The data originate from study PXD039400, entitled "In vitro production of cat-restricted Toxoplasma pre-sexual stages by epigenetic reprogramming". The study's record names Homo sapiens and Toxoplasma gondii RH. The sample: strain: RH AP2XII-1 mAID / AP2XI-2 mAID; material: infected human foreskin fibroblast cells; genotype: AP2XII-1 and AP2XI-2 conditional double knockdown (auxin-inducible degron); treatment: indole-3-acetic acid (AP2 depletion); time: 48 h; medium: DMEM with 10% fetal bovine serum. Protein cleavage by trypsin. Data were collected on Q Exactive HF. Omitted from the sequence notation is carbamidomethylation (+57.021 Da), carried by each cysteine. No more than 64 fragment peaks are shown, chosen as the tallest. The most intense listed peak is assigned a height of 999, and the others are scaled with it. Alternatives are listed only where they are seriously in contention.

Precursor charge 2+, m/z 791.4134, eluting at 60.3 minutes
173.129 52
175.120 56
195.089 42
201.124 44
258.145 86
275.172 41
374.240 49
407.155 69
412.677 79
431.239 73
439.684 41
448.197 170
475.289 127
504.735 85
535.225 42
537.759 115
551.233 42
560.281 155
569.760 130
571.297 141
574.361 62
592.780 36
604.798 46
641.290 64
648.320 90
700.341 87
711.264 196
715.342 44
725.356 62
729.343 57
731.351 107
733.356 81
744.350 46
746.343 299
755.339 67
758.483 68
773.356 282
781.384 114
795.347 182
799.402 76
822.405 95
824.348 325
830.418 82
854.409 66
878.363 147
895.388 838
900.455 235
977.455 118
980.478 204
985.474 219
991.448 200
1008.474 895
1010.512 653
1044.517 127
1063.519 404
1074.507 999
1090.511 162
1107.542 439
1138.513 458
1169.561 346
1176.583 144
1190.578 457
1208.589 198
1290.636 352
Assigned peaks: 275.17 is y2 +QK | 374.24 is y3 +V | 475.29 is y4 +T | 574.36 is y5 +V | 758.48 is y7 +AL | 195.09 is b2 +HG | 551.23 is b6 | 711.26 is b7 +C | 824.35 is b8 +I | 412.68 is b8++ | 895.39 is b9 +A | 448.20 is b9++ | 1008.47 is b10 +L | 504.74 is b10++ | 1107.54 is b11 +V | 1208.59 is b12 +T | 604.80 is b12++ | 258.15 is y2-NH3 | 878.36 is b9-NH3 | 439.68 is b9-NH3++ | 991.45 is b10-NH3 | 1090.51 is b11-NH3 | 1190.58 is b12-H2O | 1290.64 is b13-NH3 | 980.48 is a10 | 173.13 is internal VT-CO | 201.12 is internal VT
Likeliest peptide: HGANNGCIALVTVQK (99%)
Chemical formula: C66H112N22O21S
Monoisotopic mass: 1580.8093 Da
Intensity explained: 46%
Backbone bonds with an ion: 9 of 14
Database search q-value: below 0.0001